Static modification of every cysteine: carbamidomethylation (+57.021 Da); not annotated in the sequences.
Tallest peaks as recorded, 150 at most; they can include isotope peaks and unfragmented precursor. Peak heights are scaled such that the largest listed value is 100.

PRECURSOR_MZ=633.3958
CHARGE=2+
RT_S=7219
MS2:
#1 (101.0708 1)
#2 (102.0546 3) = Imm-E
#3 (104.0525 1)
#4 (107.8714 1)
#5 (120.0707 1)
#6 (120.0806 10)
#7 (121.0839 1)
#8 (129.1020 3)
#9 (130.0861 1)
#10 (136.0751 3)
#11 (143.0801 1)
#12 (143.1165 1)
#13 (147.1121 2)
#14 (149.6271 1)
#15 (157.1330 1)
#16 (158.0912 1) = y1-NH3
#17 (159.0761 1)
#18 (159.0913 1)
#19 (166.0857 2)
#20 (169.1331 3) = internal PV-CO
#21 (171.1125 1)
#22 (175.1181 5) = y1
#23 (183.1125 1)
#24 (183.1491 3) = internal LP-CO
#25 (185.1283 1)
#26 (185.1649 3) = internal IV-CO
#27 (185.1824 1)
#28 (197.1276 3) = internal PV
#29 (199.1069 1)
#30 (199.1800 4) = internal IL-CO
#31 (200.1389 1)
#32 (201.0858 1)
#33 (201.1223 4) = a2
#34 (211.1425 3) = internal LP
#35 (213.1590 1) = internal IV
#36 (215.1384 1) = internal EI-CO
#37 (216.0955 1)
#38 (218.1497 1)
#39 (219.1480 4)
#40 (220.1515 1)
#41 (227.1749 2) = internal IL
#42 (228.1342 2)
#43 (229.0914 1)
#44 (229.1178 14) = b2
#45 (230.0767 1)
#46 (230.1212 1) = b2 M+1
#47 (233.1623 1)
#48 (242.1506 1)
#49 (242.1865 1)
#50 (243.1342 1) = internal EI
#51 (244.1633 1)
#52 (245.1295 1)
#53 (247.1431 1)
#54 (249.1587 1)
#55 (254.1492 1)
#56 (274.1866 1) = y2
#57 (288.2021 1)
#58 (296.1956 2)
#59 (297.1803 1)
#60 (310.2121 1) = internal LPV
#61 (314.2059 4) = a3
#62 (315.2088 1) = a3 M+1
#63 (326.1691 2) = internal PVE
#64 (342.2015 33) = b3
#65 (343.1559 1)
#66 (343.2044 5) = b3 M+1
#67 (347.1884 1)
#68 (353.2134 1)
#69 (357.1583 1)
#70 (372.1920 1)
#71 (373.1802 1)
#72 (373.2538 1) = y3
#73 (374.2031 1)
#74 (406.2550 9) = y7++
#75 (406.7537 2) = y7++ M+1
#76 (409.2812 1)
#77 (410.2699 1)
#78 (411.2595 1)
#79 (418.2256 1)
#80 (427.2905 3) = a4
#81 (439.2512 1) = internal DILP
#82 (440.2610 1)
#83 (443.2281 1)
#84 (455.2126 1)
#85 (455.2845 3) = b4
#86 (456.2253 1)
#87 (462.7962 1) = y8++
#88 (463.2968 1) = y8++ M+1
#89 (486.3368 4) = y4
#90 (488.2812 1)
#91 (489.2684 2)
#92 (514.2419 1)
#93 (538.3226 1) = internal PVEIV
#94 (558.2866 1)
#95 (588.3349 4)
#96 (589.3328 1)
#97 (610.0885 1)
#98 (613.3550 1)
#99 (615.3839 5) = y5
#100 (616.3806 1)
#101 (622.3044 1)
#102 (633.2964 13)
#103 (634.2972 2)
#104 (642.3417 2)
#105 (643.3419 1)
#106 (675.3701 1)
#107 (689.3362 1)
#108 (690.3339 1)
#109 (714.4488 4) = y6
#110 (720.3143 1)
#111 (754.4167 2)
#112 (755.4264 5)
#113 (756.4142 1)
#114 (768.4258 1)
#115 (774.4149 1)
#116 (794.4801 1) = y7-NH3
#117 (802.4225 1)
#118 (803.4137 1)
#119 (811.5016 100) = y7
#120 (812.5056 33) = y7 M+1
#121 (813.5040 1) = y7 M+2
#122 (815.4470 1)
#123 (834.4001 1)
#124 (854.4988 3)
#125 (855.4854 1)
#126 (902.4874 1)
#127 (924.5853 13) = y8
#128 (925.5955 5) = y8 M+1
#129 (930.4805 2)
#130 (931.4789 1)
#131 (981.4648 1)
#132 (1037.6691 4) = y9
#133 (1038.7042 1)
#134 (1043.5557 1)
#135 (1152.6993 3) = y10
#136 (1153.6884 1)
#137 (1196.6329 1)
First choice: LDILPVEIVVR (high)
Chemical formula: C59H104N14O16; Explained intensity: 70%; Backbone bonds with an ion: 10 of 10; Precursor neutral mass: 1264.777 Da; Order not shown by the fragments: none

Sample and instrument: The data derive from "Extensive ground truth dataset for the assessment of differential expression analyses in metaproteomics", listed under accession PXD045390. Protease for the digest: trypsin. These are HCD spectra acquired on Orbitrap Exploris 480.